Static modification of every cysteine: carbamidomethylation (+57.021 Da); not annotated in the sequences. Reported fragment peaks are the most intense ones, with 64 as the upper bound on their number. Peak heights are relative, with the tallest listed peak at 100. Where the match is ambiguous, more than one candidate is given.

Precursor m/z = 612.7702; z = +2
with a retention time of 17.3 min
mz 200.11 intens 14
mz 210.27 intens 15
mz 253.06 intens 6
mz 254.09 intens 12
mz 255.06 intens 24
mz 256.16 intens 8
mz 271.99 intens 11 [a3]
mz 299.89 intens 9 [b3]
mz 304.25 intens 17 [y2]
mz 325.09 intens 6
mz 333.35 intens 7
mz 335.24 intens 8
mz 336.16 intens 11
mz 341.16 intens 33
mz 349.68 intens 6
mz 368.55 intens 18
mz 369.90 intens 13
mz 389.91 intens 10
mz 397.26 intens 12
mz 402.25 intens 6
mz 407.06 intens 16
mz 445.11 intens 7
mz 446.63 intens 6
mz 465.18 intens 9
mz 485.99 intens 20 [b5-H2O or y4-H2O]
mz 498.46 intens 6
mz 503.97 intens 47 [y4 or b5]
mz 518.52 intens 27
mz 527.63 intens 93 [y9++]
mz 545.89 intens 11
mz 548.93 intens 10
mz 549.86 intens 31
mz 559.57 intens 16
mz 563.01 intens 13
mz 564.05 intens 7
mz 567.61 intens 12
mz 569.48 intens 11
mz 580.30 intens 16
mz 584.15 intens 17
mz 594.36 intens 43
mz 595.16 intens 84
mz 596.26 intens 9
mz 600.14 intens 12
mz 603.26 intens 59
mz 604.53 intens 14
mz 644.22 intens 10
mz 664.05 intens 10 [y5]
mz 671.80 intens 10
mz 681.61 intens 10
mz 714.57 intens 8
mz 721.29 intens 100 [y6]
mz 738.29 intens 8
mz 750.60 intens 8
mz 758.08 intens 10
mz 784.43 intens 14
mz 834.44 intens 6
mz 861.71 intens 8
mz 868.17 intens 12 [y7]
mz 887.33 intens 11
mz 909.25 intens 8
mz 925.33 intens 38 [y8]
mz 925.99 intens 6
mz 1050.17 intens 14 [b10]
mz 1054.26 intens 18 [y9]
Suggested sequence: VAEGFGCEAER [99%]
Modifications: only the fixed ones
Formula: C50H77N15O19S
Precursor error: +1.4 ppm
Intensity explained: 34%
Cleavages seen: 7 of 10
Protein: Tartronate-semialdehyde synthase (C8U37_12138, A0A2T5ICS6)
Order taken from the database: V1-A2, C7-A9

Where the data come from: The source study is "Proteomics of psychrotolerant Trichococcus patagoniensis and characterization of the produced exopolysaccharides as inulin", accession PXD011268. The sample was taken from Trichococcus patagoniensis. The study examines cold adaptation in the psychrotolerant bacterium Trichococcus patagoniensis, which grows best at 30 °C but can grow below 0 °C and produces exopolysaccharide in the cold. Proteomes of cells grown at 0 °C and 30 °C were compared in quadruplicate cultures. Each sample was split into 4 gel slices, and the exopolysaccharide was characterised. Sample details: strain: DSM 18806T; material: cells; treatment: growth at 30 °C; extract: French press lysate, in-gel tryptic digest; fraction: gel slice b. Proteins were proteolysed with trypsin. Which instrument and fragmentation? LTQ Orbitrap and CID. Fragment tolerance: 0.5 m/z.